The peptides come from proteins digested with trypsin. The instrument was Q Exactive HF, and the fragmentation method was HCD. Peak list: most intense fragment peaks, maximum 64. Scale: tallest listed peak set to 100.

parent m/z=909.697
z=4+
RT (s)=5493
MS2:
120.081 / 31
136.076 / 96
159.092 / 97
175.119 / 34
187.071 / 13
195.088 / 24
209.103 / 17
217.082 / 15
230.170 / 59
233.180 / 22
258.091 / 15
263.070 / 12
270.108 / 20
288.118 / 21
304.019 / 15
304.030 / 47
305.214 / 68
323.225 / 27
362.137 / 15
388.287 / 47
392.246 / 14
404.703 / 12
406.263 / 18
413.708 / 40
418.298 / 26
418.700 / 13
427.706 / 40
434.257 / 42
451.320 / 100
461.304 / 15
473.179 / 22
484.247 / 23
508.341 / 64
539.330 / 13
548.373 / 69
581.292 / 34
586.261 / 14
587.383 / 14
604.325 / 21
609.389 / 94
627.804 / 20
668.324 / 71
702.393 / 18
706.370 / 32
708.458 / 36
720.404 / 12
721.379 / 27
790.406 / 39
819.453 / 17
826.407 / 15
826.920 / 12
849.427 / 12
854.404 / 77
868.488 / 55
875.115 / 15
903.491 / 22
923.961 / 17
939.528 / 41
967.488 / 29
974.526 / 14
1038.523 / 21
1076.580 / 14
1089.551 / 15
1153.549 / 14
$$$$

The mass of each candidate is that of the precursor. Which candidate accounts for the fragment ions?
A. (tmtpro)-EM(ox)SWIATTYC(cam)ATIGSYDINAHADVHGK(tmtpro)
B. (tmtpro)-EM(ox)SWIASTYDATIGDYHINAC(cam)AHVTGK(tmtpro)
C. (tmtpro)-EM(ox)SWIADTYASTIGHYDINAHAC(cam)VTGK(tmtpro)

Answer C: (tmtpro)-EM(ox)SWIADTYASTIGHYDINAHAC(cam)VTGK(tmtpro).

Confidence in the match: 99%
Fragment ions: immonium Y (136.076), immonium W (159.092), AD internal (187.071), GH internal (195.088), AH internal (209.103), DT internal (217.082), ADT-H2O internal (270.108), ADT internal (288.118), tag ion (305.214), a1 (406.263), b1 (434.257), y1 (451.320), GHYD internal (473.179), y2 (508.341), b2 (581.292), b3-CH4SO (604.325), y3 (609.389), b3 (668.324), y4 (708.458), b4-CH4SO (790.406), a4 (826.407), y12 2+ (826.920), b4 (854.404), y5 (868.488), b5-CH4SO (903.491), y14 2+ (923.961), y6 (939.528), b5 (967.488), b6-CH4SO (974.526), b6 (1038.523), y7 (1076.580), b7-CH4SO (1089.551), b7 (1153.549)